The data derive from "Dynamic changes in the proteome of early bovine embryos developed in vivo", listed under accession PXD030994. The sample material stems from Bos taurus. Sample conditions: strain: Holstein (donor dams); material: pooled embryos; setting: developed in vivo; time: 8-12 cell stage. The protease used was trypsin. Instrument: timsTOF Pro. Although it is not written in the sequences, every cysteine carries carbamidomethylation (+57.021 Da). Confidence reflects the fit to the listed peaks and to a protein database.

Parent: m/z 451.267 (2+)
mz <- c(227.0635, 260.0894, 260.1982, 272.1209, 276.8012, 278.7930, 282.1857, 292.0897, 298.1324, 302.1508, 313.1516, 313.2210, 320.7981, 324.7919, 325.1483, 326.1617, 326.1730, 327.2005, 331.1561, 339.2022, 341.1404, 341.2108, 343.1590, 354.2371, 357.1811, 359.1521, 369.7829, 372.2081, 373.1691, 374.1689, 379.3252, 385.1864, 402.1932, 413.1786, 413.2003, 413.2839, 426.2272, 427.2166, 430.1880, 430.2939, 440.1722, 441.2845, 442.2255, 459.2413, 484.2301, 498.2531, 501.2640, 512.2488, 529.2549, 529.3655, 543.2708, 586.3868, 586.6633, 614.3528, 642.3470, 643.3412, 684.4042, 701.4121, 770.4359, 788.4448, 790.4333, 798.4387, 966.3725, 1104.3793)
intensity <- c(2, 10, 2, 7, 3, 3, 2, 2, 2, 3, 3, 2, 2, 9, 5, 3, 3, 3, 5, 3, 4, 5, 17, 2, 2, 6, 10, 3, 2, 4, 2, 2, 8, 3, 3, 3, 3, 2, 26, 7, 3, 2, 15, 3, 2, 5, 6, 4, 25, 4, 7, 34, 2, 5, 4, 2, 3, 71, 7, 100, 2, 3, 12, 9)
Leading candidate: LSDGVAVLK
Chance of being right: 99%
Alternatives: none found
Formula: C40H72N10O13 | Monoisotopic mass: 900.5280 Da | Backbone bonds with an ion: 7 of 8 | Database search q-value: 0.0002 | Precursor neutral mass: 900.519 Da | Residues whose order the peaks leave open: L8-K9
What each peak is:
260.1982 → y_2
430.2939 → y_4
529.3655 → y_5
586.3868 → y_6
701.4121 → y_7
788.4448 → y_8
373.1691 → b_4
543.2708 → b_6
642.3470 → b_7
770.4359 → y_8-H2O
298.1324 → b_3-H2O
272.1209 → int. DGV
327.2005 → int. GVAV
343.1590 → int. DGVA
359.1521 → int. SDGV